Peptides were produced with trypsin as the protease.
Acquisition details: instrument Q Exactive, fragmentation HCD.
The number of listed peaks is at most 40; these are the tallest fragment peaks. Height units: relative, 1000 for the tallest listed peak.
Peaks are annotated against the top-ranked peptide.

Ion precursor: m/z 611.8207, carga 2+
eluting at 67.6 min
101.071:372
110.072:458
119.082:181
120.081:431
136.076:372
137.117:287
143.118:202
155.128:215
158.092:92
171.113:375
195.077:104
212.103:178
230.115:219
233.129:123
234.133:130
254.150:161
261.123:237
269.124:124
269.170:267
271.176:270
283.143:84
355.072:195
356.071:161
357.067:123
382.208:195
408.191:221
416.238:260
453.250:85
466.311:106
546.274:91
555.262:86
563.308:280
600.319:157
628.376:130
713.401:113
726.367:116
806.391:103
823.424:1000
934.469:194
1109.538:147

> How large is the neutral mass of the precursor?
By the relation M = (m/z − 1.00728) × 2, M is 1221.627 Da.

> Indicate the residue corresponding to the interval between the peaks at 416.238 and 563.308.
The gap comes to 147.070. The residue that fits is phenylalanine (F), residue mass 147.068.

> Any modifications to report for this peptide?
Yes, this peptide carries a heavy SILAC label on K10.

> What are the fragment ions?
155.128: y_1+ +K(+8) | 269.170: y_2+ +N | 416.238: y_3+ +F | 563.308: y_4+ +F | 726.367: y_5+ +Y | 823.424: y_6+ +P | 1109.538: y_9+ +GTQ | 171.113: b_2+ +LG | 137.117: y_1-H2O+ | 546.274: y_4-NH3+ | 806.391: y_6-NH3+ | 254.150: b_3-H2O+ | 382.208: b_4-H2O+ | 143.118: a_2+ | 212.103: int. TQ-H2O | 230.115: int. TQ | 233.129: int. PY-CO | 261.123: int. PY | 408.191: int. PYF | 555.262: int. PYFF | 101.071: imm(Q) | 120.081: imm(F) | 136.076: imm(Y)

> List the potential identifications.
* LGTQPYFFNK(+8) (near certain, 99%)

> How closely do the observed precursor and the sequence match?
m/z (calc) = 611.8210; error = -0.4 ppm.

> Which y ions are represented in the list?
y1, y2, y3, y4, y5, y6 and y9.

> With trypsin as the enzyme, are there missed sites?
None present.

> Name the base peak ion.
Peak at m/z 823.424, assigned y_6+: the last 6 residues (PYFFNK), charge 1+.